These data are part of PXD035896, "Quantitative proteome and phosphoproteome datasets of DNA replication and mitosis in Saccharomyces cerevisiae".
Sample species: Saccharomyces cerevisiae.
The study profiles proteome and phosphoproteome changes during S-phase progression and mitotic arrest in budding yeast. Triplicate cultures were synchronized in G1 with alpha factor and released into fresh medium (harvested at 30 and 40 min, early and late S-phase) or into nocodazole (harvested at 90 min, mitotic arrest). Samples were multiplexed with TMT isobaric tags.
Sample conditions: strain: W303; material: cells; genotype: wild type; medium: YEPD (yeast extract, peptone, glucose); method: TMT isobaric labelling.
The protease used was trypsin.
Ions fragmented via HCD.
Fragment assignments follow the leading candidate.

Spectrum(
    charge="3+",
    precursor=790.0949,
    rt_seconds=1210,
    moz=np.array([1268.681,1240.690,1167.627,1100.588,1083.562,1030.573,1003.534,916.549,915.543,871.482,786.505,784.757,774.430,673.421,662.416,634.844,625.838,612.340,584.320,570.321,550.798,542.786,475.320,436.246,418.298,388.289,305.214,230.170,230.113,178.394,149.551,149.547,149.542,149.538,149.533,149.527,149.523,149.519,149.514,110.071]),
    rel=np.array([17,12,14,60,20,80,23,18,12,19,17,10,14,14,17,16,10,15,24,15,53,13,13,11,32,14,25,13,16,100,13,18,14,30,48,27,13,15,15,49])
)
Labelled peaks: 230.113 y2 +PN, 662.416 y3 +K(tmtpro), 1003.534 y6 +PED, 1100.588 y7 +P, 550.798 y7^2, 418.298 b1 +(tmtpro)-L, 475.320 b2 +G, 673.421 b4 +PT, 786.505 b5 +L, 915.543 b6 +E, 1030.573 b7 +D, 1167.627 b8 +H, 584.320 b8^2, 1268.681 b9 +T, 634.844 b9^2, 1083.562 y7-NH3, 625.838 b9-H2O^2, 1240.690 a9, 774.430 internal PEDK(tmtpro), 871.482 internal PPEDK(tmtpro), 110.071 H immonium, 305.214 intact tag
Peptide: (tmtpro)-LGPTLEDHTPPEDK(tmtpro)PN, 99%
Backbone bonds with an ion: 11 of 15
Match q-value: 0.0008
Protein match: Cytochrome b-c1 complex subunit 10, mitochondrial (QCR10, P37299)
Observed mass: 2367.263 Da
Order not fixed by the main ion series: P3-T4, P11-D13, P15-N16